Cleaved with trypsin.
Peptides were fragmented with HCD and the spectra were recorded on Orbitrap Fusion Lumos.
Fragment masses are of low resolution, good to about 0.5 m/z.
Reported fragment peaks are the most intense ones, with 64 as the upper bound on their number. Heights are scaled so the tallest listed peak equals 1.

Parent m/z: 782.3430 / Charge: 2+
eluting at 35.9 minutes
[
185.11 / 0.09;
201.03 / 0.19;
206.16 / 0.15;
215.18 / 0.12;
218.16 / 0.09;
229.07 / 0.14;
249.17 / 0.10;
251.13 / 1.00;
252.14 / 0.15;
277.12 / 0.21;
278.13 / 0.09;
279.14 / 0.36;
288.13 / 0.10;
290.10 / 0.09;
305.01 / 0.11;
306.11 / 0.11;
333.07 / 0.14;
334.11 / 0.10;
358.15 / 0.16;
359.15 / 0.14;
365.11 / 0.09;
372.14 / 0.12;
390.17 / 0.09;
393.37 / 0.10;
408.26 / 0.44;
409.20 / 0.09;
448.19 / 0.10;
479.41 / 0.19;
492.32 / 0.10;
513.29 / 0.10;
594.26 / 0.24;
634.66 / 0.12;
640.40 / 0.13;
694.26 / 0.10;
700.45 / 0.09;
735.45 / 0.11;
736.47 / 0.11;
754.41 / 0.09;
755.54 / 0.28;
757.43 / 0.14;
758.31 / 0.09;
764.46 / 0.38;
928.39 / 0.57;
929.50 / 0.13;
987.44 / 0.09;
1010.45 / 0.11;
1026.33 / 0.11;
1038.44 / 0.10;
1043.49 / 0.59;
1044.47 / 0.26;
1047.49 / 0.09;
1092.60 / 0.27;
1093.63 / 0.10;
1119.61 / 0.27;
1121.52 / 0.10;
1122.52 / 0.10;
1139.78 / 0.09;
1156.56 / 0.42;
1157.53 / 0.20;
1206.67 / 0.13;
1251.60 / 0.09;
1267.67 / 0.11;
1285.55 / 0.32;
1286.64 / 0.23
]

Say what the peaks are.
218.16 is y2 +AK, 365.11 is y3 +F, 479.41 is y4 +N, 594.26 is y5 +D, 757.43 is y6 +Y, 928.39 is y8 +GN, 1043.49 is y9 +D, 1156.56 is y10 +L, 1285.55 is y11 +E, 279.14 is b2 +MF, 408.26 is b3 +E, 390.17 is b3-H2O, 251.13 is a2, 409.20 is b3 M+1, 929.50 is y8 M+1, 1044.47 is y9 M+1, 1157.53 is y10 M+1, 1286.64 is y11 M+1

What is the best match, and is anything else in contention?
  MFELDGNYDNFAK (very high)

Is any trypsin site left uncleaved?
No missed cleavages.